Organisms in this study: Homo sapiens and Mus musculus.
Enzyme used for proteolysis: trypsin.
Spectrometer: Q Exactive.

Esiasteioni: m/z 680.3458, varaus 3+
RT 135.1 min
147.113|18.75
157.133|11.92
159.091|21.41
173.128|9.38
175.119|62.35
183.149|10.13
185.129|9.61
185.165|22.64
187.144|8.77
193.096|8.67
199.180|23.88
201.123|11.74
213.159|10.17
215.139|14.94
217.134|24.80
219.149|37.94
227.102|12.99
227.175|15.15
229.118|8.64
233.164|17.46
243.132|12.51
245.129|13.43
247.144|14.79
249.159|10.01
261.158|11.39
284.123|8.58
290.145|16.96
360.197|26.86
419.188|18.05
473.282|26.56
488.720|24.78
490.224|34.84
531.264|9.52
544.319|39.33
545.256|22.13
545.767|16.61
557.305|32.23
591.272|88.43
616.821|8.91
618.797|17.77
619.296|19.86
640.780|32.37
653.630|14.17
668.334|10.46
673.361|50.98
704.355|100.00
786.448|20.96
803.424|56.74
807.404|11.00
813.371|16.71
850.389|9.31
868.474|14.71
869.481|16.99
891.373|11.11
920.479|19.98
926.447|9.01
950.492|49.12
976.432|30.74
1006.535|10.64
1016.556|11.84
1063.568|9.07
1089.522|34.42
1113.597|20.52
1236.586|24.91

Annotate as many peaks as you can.
175.119 is y1; 185.165 is int(VI-CO); 187.144 is int(IT-CO); 201.123 is int(DL-CO); 213.159 is int(VI); 215.139 is int(IT); 219.149 is int(FV-CO); 229.118 is int(DL); 233.164 is int(LF-CO); 245.129 is int(LM); 247.144 is int(FV); 261.158 is int(LF); 290.145 is y2; 419.188 is y3; 488.720 is b8^2; 490.224 is y4; 591.272 is y5; 618.797 is b10^2; 619.296 is b10^2+i; 668.334 is b11^2; 704.355 is y6; 803.424 is y7; 813.371 is b7; 950.492 is y8; 976.432 is b8; 1063.568 is y9; 1089.522 is b9; 1236.586 is b10

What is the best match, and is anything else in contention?
  KMHGDLMYLFVITAEDR | highly likely, 90%